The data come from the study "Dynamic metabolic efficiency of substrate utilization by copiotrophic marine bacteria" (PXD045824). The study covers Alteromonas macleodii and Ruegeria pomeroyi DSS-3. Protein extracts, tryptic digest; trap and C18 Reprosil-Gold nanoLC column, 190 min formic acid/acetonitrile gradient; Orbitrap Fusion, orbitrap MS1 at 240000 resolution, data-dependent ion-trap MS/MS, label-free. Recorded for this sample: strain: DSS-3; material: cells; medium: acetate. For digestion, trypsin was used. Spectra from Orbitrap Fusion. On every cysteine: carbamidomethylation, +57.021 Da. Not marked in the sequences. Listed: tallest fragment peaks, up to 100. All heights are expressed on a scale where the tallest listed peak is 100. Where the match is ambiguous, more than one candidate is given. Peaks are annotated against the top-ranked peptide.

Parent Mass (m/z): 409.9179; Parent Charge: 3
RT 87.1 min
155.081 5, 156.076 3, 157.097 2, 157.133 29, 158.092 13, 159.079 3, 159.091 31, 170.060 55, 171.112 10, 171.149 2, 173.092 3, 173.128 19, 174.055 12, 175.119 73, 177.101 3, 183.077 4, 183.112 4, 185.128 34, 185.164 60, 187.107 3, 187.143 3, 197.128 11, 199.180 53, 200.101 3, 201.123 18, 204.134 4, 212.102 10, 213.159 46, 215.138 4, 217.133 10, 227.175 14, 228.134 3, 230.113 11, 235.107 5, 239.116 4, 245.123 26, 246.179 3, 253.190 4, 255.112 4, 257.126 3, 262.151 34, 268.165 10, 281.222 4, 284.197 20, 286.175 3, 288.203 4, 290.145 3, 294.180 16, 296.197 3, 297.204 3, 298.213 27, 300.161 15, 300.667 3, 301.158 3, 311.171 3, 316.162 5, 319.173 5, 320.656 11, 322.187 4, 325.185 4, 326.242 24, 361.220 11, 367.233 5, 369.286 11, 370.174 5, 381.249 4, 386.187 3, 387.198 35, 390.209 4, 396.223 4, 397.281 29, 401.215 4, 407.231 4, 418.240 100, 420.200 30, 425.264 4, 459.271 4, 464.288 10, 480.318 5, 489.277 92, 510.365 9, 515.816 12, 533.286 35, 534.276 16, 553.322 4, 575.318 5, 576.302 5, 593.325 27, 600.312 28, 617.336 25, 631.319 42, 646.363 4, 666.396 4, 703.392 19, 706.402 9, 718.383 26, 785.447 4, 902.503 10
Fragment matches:
m/z 175.119: y1 +R
m/z 262.151: y2 +S
m/z 361.220: y3 +V
m/z 418.240: y4 +G
m/z 489.277: y5 +A
m/z 617.336: y6 +Q
m/z 718.383: y7 +T
m/z 902.503: y9 +AL
m/z 213.159: b2 +VL
m/z 326.242: b3 +L
m/z 397.281: b4 +A
m/z 510.365: b5 +L
m/z 158.092: y1-NH3
m/z 245.123: y2-NH3
m/z 401.215: y4-NH3
m/z 600.312: y6-NH3
m/z 407.231: y8-H2O^2+
m/z 185.164: a2
m/z 369.286: a4
m/z 157.097: internal GV
m/z 157.133: internal LA-CO
m/z 185.128: internal LA
m/z 187.107: internal VS
m/z 187.143: internal LT-CO
m/z 197.128: internal LT-H2O
m/z 199.180: internal LL-CO
m/z 200.101: internal QA
m/z 212.102: internal TQ-H2O
m/z 215.138: internal LT
m/z 227.175: internal LL
m/z 228.134: internal AGV
m/z 230.113: internal TQ
m/z 257.126: internal QAG
m/z 268.165: internal ALT-H2O
m/z 286.175: internal ALT
m/z 298.213: internal LLA
Likeliest peptide: VLLALTQAGVSR, 99%
Chemical formula: C54H98N16O16
Theoretical neutral mass: 1226.7347 Da
Bonds covered: 10 of 11
From protein: Adenylosuccinate lyase (purB, Q5LR27)
Location: 360-371
Probably co-isolated: LGILGMGR/2 at m/z 408.74, with b2 171.112, b3 284.197, y4 420.200, y5 533.286, y7 703.392